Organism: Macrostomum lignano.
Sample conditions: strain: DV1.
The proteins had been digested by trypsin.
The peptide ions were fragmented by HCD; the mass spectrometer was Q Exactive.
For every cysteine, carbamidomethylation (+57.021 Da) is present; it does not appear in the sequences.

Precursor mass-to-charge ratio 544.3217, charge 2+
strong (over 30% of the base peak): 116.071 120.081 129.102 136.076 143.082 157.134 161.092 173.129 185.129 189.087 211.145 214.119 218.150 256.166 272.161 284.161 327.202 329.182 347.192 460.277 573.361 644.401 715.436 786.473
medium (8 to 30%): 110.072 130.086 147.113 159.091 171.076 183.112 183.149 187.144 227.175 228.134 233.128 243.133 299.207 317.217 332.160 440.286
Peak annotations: 147.113: y1; 218.150: y2; 347.192: y3; 460.277: y4; 573.361: y5; 644.401: y6; 715.436: y7; 786.473: y8; 189.087: b2; 129.102: y1-H2O; 130.086: y1-NH3; 329.182: y3-H2O; 171.076: b2-H2O; 284.161: b3-H2O; 161.092: a2; 143.082: internal AA; 157.134: internal IA-CO; 185.129: internal IA; 214.119: internal AAA; 227.175: internal LL; 243.133: internal LE; 256.166: internal IAA; 272.161: internal SIA; 327.202: internal IAAA
Call: TSIAAALLEAK
Match confidence: 99%
Runners-up: none
Elemental formula: C48H86N12O16
Monoisotopic mass: 1086.6285 Da
Precursor error: +0.3 ppm
Matched intensity: 69%
Backbone bonds with an ion: 9 of 10
Order taken from the database: T1-S2